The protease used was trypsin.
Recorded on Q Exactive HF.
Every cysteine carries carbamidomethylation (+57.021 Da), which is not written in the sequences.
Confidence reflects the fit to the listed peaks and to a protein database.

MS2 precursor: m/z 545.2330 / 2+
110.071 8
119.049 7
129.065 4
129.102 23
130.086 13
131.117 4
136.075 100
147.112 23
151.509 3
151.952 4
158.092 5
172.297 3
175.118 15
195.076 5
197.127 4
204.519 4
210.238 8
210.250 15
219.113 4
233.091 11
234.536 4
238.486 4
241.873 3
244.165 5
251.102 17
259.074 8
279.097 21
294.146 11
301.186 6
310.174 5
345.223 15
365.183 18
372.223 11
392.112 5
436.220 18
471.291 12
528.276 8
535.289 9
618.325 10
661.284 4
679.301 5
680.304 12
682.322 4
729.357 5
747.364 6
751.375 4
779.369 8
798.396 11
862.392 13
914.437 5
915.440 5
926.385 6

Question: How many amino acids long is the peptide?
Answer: It has 9 residues.

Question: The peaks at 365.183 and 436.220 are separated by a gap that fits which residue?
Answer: Taking the difference yields 71.037, in agreement with alanine (A), residue mass 71.037.

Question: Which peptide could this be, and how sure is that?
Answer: YDEM(ox)VAAM(ox)K (very strong, 99%)

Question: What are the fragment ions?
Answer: 147.112: y1 +K, 294.146: y2 +M(ox), 365.183: y3 +A, 436.220: y4 +A, 535.289: y5 +V, 682.322: y6 +M(ox), 926.385: y8 +DE, 279.097: b2 +YD, 129.102: y1-H2O, 130.086: y1-NH3, 301.186: y3-CH4SO, 372.223: y4-CH4SO, 471.291: y5-CH4SO, 618.325: y6-CH4SO, 747.364: y7-CH4SO, 862.392: y8-CH4SO, 251.102: a2, 392.112: internal DEM(ox), 136.075: immonium Y

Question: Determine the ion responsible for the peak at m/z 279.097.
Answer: Assignment for m/z 279.097: b2, i.e. the first 2 residues (YD), charge 1+.

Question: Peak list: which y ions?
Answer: y1, y2, y3, y4, y5, y6 and y8.

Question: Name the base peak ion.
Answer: The ion immonium Y gives the peak at m/z 136.075; it corresponds to the immonium ion of tyrosine.

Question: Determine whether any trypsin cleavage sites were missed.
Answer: Missed cleavages: none.